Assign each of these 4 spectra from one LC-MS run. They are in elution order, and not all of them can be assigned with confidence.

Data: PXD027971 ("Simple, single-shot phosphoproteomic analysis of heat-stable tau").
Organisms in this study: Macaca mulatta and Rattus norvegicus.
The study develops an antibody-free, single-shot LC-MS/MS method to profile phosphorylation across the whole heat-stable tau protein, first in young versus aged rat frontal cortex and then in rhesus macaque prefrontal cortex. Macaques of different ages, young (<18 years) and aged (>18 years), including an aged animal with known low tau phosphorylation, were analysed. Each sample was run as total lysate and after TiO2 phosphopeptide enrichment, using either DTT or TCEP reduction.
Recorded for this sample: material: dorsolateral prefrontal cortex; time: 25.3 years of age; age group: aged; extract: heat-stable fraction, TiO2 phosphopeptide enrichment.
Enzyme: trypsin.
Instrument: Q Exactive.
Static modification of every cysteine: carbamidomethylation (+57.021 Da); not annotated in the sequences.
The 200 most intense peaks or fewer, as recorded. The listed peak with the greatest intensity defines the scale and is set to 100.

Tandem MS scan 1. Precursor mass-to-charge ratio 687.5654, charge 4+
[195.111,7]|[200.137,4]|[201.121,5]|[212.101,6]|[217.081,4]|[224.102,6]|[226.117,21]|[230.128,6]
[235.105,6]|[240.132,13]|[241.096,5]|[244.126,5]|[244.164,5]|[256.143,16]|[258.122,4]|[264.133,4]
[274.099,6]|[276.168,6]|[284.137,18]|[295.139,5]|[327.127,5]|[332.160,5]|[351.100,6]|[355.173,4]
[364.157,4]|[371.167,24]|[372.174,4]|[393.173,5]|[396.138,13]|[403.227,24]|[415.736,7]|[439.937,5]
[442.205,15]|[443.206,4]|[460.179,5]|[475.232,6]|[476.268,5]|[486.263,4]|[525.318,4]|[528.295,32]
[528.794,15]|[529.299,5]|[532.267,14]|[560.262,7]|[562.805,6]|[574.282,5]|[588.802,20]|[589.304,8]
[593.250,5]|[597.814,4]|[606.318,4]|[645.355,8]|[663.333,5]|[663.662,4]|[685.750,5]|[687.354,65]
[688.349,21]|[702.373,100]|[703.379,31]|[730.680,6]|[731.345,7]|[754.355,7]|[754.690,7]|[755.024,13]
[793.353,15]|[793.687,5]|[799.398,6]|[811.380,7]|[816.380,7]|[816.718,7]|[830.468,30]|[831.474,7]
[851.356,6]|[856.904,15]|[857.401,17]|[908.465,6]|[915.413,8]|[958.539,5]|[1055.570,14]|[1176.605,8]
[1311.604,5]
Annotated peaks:
y3: 403.227
y4: 532.267
y5: 645.355
y6: 702.373
y7: 830.468
y7++: 415.736
y8: 958.539
y9: 1055.570
y9++: 528.295
b3: 371.167
b4: 442.205
y4-NH3++: 258.122
y10-H3PO4++: 562.805
y11-H3PO4++: 606.318
internal ES: 217.081
internal PQ: 226.117
internal KD: 244.126
internal PW-CO: 256.143
internal ASD: 274.099
internal FK: 276.168
internal PW: 284.137
internal PWA: 355.173
internal WASD: 460.179
b3 isotope: 372.174
b4 isotope: 443.206
y9++ isotope: 528.794
y9++ 2nd isotope: 529.299
y6 isotope: 703.379
y7 isotope: 831.474
Sequences that fit: {"SPWASDFKDFQESS[Phospho]PQKGLEVER": "fairly confident, 95%", "SPWASDFKDFQES[Phospho]SPQKGLEVER": "doubtful, 5%"}
The peaks do not settle the modification site.
Modifications: phosphorylation on S14
Elemental formula: C118H176N31O43P
Theoretical neutral mass: 2746.2276 Da

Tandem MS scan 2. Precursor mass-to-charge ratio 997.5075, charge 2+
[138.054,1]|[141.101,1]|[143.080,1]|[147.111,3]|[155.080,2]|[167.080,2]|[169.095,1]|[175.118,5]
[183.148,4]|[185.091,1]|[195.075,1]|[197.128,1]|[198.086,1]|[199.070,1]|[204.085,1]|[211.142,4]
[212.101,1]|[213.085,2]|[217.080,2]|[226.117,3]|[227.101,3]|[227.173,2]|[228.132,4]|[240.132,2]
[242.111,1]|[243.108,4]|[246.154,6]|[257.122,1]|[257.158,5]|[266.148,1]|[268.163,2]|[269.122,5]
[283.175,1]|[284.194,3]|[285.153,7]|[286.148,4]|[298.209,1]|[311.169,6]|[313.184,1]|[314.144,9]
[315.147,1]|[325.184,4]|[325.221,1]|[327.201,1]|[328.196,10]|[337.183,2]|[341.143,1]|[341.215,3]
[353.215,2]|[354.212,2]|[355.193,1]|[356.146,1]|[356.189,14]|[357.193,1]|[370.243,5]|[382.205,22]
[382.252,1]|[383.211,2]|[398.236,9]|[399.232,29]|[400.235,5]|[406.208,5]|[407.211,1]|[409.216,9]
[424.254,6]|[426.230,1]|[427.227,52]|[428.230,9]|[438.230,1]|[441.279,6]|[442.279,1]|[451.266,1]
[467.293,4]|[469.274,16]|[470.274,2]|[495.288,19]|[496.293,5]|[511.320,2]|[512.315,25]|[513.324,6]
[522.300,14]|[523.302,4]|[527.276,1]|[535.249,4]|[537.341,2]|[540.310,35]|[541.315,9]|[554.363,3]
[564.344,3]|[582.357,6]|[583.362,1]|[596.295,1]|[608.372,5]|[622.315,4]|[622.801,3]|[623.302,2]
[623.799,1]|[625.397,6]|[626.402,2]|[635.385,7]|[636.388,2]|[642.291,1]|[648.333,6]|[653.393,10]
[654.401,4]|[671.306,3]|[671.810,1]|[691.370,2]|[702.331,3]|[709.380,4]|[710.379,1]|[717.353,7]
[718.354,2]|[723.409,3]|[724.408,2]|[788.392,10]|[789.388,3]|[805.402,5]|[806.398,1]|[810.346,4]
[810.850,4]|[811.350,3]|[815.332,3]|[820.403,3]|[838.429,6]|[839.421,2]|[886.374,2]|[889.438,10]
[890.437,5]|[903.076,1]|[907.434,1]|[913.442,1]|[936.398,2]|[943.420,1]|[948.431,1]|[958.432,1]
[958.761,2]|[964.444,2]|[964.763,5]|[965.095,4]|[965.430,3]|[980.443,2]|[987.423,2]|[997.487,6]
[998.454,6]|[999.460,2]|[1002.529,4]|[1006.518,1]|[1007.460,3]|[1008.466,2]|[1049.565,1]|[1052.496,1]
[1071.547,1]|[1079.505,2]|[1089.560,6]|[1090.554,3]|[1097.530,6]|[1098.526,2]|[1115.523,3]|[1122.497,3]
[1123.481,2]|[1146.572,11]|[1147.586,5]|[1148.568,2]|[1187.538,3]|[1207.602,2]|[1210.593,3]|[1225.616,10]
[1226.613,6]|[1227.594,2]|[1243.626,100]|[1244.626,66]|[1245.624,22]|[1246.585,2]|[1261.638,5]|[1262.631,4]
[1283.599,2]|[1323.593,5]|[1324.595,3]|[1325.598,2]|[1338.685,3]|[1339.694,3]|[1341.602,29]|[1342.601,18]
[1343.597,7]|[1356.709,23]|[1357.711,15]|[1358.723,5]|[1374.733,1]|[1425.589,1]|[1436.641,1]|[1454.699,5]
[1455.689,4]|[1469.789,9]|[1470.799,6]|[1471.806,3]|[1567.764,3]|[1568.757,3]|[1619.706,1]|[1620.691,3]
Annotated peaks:
y1: 147.111
y3: 406.208
y4: 535.249
y5: 648.333
y6: 815.332
y7: 886.374
y8: 987.423
y10: 1187.538
y12: 1341.602
y12++: 671.306
y13: 1454.699
y14: 1567.764
b2: 143.080
b4: 257.122
b5: 314.144
b6: 427.227
b7: 540.310
b8: 653.393
y6-H3PO4: 717.353
y7-H3PO4: 788.392
y8-H3PO4: 889.438
y9-H3PO4: 1002.529
y10-H3PO4: 1089.560
y11-H3PO4: 1146.572
y12-H3PO4: 1243.626
y12-H2O: 1323.593
y12-H3PO4++: 622.315
y13-H3PO4: 1356.709
y14-H3PO4: 1469.789
b6-H2O: 409.216
b7-H2O: 522.300
b8-H2O: 635.385
a5: 286.148
a6: 399.232
a7: 512.315
a8: 625.397
internal PG: 155.080
internal LP-CO: 183.148
internal LP: 211.142
internal LI: 227.173
internal GGL: 228.132
internal PGS: 242.111
internal AGGG: 243.108
internal LPG: 268.163
internal GLI: 284.194
internal GGGL: 285.153
internal GGLI: 341.215
internal LPGS: 355.193
internal PGSLTA: 527.276
b5 isotope: 315.147
a6 isotope: 400.235
y3 isotope: 407.211
b6 isotope: 428.230
a7 isotope: 513.324
b7-H2O isotope: 523.302
b7 isotope: 541.315
a8 isotope: 626.402
b8-H2O isotope: 636.388
b8 isotope: 654.401
y12++ isotope: 671.810
y6-H3PO4 isotope: 718.354
y7-H3PO4 isotope: 789.388
y8-H3PO4 isotope: 890.437
y10-H3PO4 isotope: 1090.554
y12-H3PO4 isotope: 1244.626
y12-H3PO4 2nd isotope: 1245.624
y12-H2O isotope: 1324.595
y12-H2O 2nd isotope: 1325.598
y12 isotope: 1342.601
y12 2nd isotope: 1343.597
y13-H3PO4 isotope: 1357.711
y13-H3PO4 2nd isotope: 1358.723
y14-H3PO4 isotope: 1470.799
y14-H3PO4 2nd isotope: 1471.806
y14 isotope: 1568.757
Sequences that fit: {"AAGGGLILPGSLTAS[Phospho]LECVK": "confident, 99%"}
Modifications: phosphorylation on S15
Elemental formula: C83H145N22O30PS
Theoretical neutral mass: 1992.9955 Da
Protein: APC membrane recruitment protein 2 (AMER2, F7HQM9)
Residues: 217-236

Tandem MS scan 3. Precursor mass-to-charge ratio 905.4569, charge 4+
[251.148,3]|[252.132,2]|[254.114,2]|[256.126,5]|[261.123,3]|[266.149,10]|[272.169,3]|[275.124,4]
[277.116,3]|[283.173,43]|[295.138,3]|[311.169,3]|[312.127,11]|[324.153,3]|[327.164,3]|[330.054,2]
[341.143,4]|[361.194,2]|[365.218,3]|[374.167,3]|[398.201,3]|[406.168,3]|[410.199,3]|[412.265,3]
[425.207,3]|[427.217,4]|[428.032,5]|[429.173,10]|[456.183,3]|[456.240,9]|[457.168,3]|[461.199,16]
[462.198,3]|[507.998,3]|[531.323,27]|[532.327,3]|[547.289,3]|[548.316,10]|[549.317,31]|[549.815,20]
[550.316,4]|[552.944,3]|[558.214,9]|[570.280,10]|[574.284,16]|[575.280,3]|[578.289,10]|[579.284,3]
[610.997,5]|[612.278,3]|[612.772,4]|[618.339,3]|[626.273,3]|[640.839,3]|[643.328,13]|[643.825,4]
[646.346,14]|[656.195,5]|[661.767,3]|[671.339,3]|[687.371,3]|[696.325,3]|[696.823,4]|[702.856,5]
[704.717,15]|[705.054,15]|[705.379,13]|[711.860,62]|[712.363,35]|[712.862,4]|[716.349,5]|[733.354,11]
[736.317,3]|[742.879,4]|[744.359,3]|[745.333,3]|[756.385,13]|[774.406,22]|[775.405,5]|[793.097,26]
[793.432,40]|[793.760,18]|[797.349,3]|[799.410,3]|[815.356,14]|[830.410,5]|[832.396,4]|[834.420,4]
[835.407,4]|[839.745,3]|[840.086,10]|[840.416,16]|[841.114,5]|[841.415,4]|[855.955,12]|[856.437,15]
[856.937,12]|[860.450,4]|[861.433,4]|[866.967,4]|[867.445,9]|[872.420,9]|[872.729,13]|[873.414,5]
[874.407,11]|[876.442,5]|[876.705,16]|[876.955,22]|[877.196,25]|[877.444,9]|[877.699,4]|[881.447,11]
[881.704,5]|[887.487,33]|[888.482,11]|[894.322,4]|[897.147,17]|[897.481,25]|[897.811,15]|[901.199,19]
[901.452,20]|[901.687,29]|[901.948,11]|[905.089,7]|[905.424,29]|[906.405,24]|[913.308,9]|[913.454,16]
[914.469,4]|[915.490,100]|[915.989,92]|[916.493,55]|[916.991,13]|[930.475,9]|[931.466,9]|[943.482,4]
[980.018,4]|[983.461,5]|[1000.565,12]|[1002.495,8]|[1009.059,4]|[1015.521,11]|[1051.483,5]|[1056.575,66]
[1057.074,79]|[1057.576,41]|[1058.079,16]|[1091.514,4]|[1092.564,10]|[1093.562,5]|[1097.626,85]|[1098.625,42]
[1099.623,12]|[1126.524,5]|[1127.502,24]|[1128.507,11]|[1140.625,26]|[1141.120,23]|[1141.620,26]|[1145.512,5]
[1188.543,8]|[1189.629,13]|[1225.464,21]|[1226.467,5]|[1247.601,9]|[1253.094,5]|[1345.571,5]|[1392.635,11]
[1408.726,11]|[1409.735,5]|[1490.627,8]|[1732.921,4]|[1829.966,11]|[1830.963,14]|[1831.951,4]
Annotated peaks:
y5: 531.323
y6: 646.346
y7: 774.406
y8: 887.487
y9: 1000.565
y10: 1097.626
y10++: 549.317
y13: 1408.726
y16: 1732.921
y16++: 866.967
y17: 1829.966
y17++: 915.490
y20++: 1056.575
y20+++: 704.717
y22++: 1140.625
y23+++: 793.097
y25+++: 841.114
y27+++: 897.147
y7-H2O: 756.385
b5-NH3: 656.195
b7-NH3++: 457.168
b11-NH3: 1225.464
b12-NH3++: 661.767
b14-NH3: 1490.627
b19-H2O++: 983.461
precursor-NH3++++: 901.199
internal GPP: 252.132
internal PAS: 256.126
internal PPA: 266.149
internal PGK: 283.173
internal SSH: 312.127
internal PASGP: 410.199
internal TKEP: 456.240
internal PPAPGK: 548.316
y5 isotope: 532.327
y10++ isotope: 549.815
y10++ 2nd isotope: 550.316
y20+++ isotope: 705.054
y7 isotope: 775.405
y23+++ isotope: 793.432
y23+++ 2nd isotope: 793.760
y27+++ isotope: 897.481
y27+++ 2nd isotope: 897.811
precursor-NH3++++ isotope: 901.452
y17++ isotope: 915.989
y17++ 2nd isotope: 916.493
y17++ 3rd isotope: 916.991
y20++ isotope: 1057.074
y20++ 2nd isotope: 1057.576
y20++ 3rd isotope: 1058.079
y10 isotope: 1098.625
y10 2nd isotope: 1099.623
y22++ isotope: 1141.120
y22++ 2nd isotope: 1141.620
b11-NH3 isotope: 1226.467
y13 isotope: 1409.735
y17 isotope: 1830.963
y17 2nd isotope: 1831.951
Sequences that fit: {"QES[Phospho]FTKEPASGPPAPGKPPNISSHPLLQDLAATR": "leaning, 65%", "QESFT[Phospho]KEPASGPPAPGKPPNISSHPLLQDLAATR": "doubtful, 20%"}
The peaks do not settle the modification site.

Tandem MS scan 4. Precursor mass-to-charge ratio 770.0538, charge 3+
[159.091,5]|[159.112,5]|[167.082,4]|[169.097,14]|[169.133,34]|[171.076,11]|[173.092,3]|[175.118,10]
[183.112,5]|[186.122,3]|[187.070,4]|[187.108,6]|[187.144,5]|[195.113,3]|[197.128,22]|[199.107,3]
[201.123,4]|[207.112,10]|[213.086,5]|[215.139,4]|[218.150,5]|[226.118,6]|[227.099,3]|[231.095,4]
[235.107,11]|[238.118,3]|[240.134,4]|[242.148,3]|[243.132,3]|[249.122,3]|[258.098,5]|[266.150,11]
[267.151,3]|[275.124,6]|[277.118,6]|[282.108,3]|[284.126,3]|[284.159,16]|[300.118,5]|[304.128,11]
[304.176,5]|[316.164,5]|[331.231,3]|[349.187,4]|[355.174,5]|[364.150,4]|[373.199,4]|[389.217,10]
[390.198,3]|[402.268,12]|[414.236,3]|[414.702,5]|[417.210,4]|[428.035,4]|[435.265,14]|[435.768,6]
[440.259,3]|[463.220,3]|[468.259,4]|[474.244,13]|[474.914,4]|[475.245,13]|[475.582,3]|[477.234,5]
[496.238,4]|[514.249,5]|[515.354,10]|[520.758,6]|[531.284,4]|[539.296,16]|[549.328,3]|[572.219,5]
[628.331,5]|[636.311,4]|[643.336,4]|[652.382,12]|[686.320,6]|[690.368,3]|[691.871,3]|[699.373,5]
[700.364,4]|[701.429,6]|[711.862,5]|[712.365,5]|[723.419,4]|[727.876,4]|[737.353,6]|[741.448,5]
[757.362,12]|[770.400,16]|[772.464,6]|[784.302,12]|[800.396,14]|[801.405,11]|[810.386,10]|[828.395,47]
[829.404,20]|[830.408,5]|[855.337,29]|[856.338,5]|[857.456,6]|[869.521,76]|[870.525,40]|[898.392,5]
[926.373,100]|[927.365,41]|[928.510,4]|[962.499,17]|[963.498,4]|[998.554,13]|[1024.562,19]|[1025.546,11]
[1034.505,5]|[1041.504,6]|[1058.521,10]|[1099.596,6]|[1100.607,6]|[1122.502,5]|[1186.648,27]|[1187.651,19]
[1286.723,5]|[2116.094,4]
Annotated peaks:
y2: 218.150
y3: 331.231
y4: 402.268
y5: 515.354
y6: 701.429
y7: 772.464
y8: 869.521
y8++: 435.265
y9: 998.554
y10: 1099.596
y11: 1186.648
b2: 304.176
b4: 572.219
b6: 784.302
b7: 855.337
b8: 926.373
b10: 1122.502
y2-NH3: 201.123
b3-H2O: 373.199
b4-H3PO4: 474.244
b6-H3PO4: 686.320
b7-H3PO4: 757.362
b8-H3PO4: 828.395
b8-H3PO4++: 414.702
b9-H3PO4++: 463.220
internal VS-CO: 159.112
internal AP: 169.097
internal PV-CO: 169.133
internal DA: 187.070
internal VS: 187.108
internal PV: 197.128
internal FS-CO: 207.112
internal PD: 213.086
internal TE: 231.095
internal FS: 235.107
internal AAP: 240.134
internal PVS-H2O: 266.150
internal PVS: 284.159
internal PAW: 355.174
internal PAWL: 468.259
internal PVSTE: 514.249
internal PAWLA: 539.296
internal PAWLAL: 652.382
W immonium: 159.091
internal PVS-H2O isotope: 267.151
y8++ isotope: 435.768
b8-H3PO4 isotope: 829.404
b8-H3PO4 2nd isotope: 830.408
b7 isotope: 856.338
y8 isotope: 870.525
y10 isotope: 1100.607
y11 isotope: 1187.651
Sequences that fit: {"RFST[Phospho]PDAAPVSTEPAWLALAK": "tentative, 50%", "RFS[Phospho]TPDAAPVSTEPAWLALAK": "tentative, 45%"}
The peaks do not settle the modification site.